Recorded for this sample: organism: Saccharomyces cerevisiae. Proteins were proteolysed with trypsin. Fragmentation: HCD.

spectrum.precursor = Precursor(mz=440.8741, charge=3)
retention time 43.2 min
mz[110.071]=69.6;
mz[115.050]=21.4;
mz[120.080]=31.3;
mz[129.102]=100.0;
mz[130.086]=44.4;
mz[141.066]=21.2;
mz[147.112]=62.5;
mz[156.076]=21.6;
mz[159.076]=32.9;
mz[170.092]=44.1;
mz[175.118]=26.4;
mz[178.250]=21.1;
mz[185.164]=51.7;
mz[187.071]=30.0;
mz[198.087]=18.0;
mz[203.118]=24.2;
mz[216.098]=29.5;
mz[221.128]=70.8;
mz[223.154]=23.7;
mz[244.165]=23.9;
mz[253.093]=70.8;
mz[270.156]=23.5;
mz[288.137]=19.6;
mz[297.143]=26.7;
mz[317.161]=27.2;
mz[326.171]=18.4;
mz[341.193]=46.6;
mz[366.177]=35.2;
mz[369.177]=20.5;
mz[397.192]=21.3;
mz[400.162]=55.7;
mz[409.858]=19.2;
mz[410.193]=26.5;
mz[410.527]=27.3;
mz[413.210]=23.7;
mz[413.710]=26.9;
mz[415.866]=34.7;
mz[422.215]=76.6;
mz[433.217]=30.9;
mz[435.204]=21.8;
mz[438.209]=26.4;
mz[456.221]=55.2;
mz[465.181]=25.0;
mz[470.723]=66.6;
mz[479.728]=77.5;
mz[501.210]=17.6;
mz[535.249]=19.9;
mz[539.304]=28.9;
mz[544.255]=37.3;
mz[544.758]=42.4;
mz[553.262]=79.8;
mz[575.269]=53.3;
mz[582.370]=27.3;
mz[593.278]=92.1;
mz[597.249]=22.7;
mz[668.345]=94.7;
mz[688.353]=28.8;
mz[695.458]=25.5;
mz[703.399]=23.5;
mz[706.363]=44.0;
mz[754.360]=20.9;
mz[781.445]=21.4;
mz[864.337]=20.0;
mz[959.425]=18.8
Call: GGTFDHIHDGHK - 0.99
Mods: none
Chemical formula: C57H81N19O18
Precursor mass error: -0.2 ppm
Matched intensity: 60%
Observed mass: 1319.600 Da
Cleavage: one end was not made by the enzyme
Residues the ladder does not order: G10-H11
Peak assignments: 147.112 = y1, 341.193 = y3, 456.221 = y4, 593.278 = y5, 297.143 = y5++, 706.363 = y6, 422.215 = y7++, 479.728 = y8++, 553.262 = y9++, 369.177 = y9+++, 115.050 = b2, 216.098 = b3, 129.102 = y1-H2O, 130.086 = y1-NH3, 438.209 = y4-H2O, 575.269 = y5-H2O, 288.137 = y5-H2O++, 688.353 = y6-H2O, 413.210 = y7-H2O++, 470.723 = y8-H2O++, 544.255 = y9-H2O++, 198.087 = b3-H2O, 141.066 = GT-H2O internal, 159.076 = GT internal, 253.093 = DH internal, 366.177 = DHI internal, 400.162 = FDH internal, 501.210 = TFDH internal, 110.071 = imm H, 120.080 = imm F, 544.758 = y9-H2O++ isotope